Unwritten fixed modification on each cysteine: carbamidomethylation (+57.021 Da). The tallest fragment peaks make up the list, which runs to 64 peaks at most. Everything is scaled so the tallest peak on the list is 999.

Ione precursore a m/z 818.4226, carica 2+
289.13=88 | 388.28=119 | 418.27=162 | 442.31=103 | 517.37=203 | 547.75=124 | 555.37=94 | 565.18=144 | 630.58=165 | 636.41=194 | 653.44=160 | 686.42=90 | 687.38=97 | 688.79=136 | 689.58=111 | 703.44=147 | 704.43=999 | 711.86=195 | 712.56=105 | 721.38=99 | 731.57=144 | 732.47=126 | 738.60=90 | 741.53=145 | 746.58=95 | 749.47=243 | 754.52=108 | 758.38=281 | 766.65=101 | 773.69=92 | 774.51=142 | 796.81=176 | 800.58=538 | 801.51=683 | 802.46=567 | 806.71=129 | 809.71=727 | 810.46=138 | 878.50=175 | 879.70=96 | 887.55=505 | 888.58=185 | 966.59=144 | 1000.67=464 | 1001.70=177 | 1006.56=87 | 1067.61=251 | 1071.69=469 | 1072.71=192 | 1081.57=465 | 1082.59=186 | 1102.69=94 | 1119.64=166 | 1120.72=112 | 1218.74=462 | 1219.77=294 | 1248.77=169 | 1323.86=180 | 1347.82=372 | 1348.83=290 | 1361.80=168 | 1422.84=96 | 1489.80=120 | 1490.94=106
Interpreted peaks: 388.28 (y3), 517.37 (y4), 630.58 (y5), 758.38 (y6), 887.55 (y7), 1000.67 (y8), 1071.69 (y9), 1218.74 (y10), 1347.82 (y11), 738.60 (y12 2+), 289.13 (b2), 418.27 (b3), 565.18 (b4), 636.41 (b5), 749.47 (b6), 878.50 (b7), 1006.56 (b8), 1119.64 (b9), 1248.77 (b10), 1361.80 (b11), 1489.80 (b12), 741.53 (y6-NH3), 1102.69 (b9-NH3), 809.71 (precursor-H2O 2+), 879.70 (b7 isotope), 888.58 (y7 isotope), 1001.70 (y8 isotope), 1072.71 (y9 isotope), 1120.72 (b9 isotope), 1219.77 (y10 isotope), 1348.83 (y11 isotope), 1490.94 (b12 isotope)
Proposed peptide: CKEFALEQIELQK
Chance of being right: 0.99
Elemental formula: C72H118N18O23S
Calculated monoisotopic mass: 1634.8338 Da
Share of listed intensity explained: 52%
Backbone bonds with an ion: 12 of 12
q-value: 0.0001
Source protein: Isoleucine--tRNA ligase (ileS, A6QG93)
Position in protein: 124-136
Taxon: Staphylococcus aureus

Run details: The sample comes from Staphylococcus aureus subsp. aureus str. Newman. Digestion of the proteins employed trypsin. Ions fragmented via CID. Fragments were measured at unit resolution, so match them within 0.5 m/z.